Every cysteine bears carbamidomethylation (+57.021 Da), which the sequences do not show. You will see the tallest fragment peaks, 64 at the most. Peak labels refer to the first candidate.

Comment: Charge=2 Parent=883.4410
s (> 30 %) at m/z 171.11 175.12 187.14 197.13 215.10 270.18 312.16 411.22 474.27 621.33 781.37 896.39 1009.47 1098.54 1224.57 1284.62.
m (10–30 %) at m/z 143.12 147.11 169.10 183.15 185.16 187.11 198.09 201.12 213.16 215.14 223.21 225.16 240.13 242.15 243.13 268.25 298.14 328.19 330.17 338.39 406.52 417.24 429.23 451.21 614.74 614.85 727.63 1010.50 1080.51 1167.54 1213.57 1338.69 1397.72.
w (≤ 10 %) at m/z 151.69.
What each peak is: y1 147.11 | y5 417.24 | y6 474.27 | y7 621.33 | y8 781.37 | y9 896.39 | y10 1009.47 | y11 1080.51 | y12 1167.54 | y13 1224.57 | b2 215.10 | b3 328.19 | b4 429.23 | b4-H2O 411.22 | a2 187.11 | IG-CO internal 143.12 | IG internal 171.11 | LT-CO internal 187.14 | LT-H2O internal 197.13 | LT internal 215.14 | DLT-H2O internal 312.16 | DLT internal 330.17
Peptide call: VDLTIGSALDCFGGGGVK [almost certain, 99%]
Modified residues: only the fixed ones
Elemental formula: C76H124N20O26S
Calculated monoisotopic mass: 1764.8716 Da
Share of listed intensity explained: 61%
Backbone bonds with an ion: 13 of 17
Taxon: Madurella mycetomatis
Neutral mass: 1764.867 Da
Order not fixed by the main ion series: V1-D2, G14-V17

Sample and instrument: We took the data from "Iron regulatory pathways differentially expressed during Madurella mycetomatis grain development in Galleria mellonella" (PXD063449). Source organism: Madurella mycetomatis. Recorded for this sample: strain: MM55; material: mycelia; treatment: iron limitation; time: 7 days; medium: iron-deplete yeast nitrogen base with glucose and glutamine, pH 6.5; extract: SDS lysate, FASP tryptic digest. Digestion protease: trypsin. Spectra were acquired by HCD fragmentation; the instrument was Q Exactive.